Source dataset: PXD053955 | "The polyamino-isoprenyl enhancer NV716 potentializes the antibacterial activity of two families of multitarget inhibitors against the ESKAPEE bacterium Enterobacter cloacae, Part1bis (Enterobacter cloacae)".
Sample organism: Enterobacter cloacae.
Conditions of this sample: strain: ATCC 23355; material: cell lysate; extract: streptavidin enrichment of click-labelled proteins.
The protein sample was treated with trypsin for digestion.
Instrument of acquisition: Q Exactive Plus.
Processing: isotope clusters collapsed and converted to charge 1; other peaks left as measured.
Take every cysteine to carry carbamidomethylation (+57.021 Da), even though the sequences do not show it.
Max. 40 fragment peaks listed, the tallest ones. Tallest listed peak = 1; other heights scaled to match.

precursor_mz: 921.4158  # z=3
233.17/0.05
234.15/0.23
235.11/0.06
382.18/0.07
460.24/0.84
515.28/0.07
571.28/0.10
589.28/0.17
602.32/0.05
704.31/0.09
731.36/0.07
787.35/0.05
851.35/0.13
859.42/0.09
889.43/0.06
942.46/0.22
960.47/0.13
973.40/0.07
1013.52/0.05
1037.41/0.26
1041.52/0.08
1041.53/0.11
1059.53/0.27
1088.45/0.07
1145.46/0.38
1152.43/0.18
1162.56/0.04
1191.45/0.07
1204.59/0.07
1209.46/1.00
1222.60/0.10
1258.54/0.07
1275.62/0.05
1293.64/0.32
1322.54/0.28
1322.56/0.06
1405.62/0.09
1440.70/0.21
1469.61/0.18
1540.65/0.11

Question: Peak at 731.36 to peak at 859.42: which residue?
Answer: Between the peaks lies a gap of 128.06, matching glutamine (Q), for which the residue mass is 128.06.

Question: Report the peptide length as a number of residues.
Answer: 25 residues.

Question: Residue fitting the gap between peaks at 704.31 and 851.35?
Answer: The distance between the peaks is 147.04, which fits the residue mass of methionine (M) with oxidation, 147.04.

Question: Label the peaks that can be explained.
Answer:
* 234.15 = y2
* 460.24 = y4
* 589.28 = y5
* 704.31 = y6
* 851.35 = y7
* 1037.41 = y9
* 1152.43 = y10
* 1209.46 = y11
* 1322.54 = y12
* 1469.61 = y13
* 1540.65 = y14
* 515.28 = b5
* 602.32 = b6
* 731.36 = b7
* 859.42 = b8
* 960.47 = b9
* 1059.53 = b10
* 1222.60 = b11
* 1293.64 = b12
* 1440.70 = b13
* 571.28 = y5-18
* 787.35 = y7-64
* 1145.46 = y11-64
* 1191.45 = y11-18
* 1258.54 = y12-64
* 1405.62 = y13-64
* 942.46 = b9-18
* 1041.52 = b10-18
* 1204.59 = b11-18
* 1275.62 = b12-18
* 235.11 = YA internal
* 382.18 = YAF internal

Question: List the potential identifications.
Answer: GLKDTSEQTVYAFLGDGEM(+15.99)DEPESK (99%)

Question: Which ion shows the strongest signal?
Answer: It is y11 at m/z 1209.46: the last 11 residues (GDGEMDEPESK), charge 1+.

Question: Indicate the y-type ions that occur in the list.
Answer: y2, y4, y5, y6, y7, y9, y10, y11, y12, y13 and y14.

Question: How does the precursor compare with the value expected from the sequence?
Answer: The calculated m/z is 921.4165, so the error is -0.7 ppm.

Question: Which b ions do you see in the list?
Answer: b5, b6, b7, b8, b9, b10, b11, b12 and b13.